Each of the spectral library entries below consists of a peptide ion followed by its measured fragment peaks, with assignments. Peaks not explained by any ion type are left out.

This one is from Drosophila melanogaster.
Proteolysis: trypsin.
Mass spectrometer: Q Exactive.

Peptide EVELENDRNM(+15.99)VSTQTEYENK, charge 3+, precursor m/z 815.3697
102.0541 39 a1
129.1025 27 y1-H2O
201.1233 100 a2
211.1085 45 b2-H2O
229.1180 23 b2
243.1331 9 internal EL
261.1559 34 y2
340.1508 29 b3-H2O
358.1602 16 b3
372.1841 10 y3-H2O
390.1950 7 y3
553.2588 32 y4
682.3035 8 y5
783.3505 35 y6
911.4042 10 y7
978.9200 9 y16-NH3++
987.4215 9 y16++
1012.4606 27 y8
1076.4847 12 y18-CH4SO++
1081.4738 8 b9-H2O
1099.4934 72 b9
1108.4927 28 y18++
1228.5303 34 b10-H2O
1442.6069 7 y12-NH3
1615.7084 15 y13
1844.7881 55 y15
1973.8352 65 y16
Probability: 99%

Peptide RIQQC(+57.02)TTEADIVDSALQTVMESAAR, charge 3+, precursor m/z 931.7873
175.1197 10 y1
242.1496 8 internal IQ
246.1550 6 y2
317.1918 7 y3
404.2248 17 y4
533.2656 12 y5
664.3019 38 y6
708.3427 7 b12++
763.3728 17 y7
787.3798 8 b6
864.4215 41 y8
888.4236 9 b7
974.4634 6 y9-H2O
992.4855 27 y9
999.4694 14 b8-H2O
1017.4664 7 b8
1105.5720 21 y10
1203.5388 100 b10
1263.6311 5 y12
1316.6053 27 b11
1378.6487 17 y13
1477.7122 5 y14
1670.7677 7 b15-H2O
Probability: 99%